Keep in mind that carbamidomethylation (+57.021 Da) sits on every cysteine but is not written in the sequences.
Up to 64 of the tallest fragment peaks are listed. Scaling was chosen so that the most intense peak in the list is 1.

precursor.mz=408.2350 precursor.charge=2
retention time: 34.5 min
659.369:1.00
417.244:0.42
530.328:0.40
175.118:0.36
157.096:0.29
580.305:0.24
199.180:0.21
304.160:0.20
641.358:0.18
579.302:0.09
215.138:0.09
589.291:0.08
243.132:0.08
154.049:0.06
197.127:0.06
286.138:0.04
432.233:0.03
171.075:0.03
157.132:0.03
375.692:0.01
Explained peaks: 175.118 = y1 +R; 304.160 = y2 +E; 417.244 = y3 +L; 530.328 = y4 +L; 659.369 = y5 +E; 157.096 = b2 +VG; 286.138 = b3 +E; 215.138 = int EL-CO; 243.132 = int EL
Sequence: VGELLER
Match probability: 95%
PTMs: none | Share of listed intensity explained: 74% | Residues the ladder does not order: V1-G2

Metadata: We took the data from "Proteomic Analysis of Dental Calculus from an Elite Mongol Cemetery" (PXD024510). Experimental condition: organism: Homo sapiens; material: dental calculus (archaeological); extract: SP3 protein extraction, trypsin digest. Digested with trypsin. Acquisition instrument: Q Exactive.